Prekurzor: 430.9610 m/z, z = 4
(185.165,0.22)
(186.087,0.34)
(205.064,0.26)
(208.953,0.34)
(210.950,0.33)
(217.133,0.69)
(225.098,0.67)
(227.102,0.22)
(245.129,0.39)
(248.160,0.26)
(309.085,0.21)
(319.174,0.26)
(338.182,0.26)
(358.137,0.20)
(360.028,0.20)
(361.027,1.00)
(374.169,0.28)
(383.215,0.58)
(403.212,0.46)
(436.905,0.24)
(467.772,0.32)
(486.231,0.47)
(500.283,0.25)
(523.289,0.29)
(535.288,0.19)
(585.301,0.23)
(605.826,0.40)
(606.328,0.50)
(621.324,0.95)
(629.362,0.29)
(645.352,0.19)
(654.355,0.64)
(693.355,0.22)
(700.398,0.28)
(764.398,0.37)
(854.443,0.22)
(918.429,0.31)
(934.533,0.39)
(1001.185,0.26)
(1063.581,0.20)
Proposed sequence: IGM[Oxidation]LDEKGEFVDSHK (60%)
Measured neutral mass: 1719.815 Da
Peak labels:
m/z 486.231: y4
m/z 585.301: y5
m/z 918.429: y8

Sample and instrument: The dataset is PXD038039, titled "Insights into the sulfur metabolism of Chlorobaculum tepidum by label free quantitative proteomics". Organism(s): Chlorobaculum tepidum TLS. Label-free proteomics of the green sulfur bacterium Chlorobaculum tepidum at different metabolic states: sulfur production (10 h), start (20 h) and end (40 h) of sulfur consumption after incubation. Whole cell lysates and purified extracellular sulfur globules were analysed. Sample conditions: material: whole cell lysate; time: 20 hours post incubation. Peptides were produced with trypsin as the protease. Ions fragmented via HCD.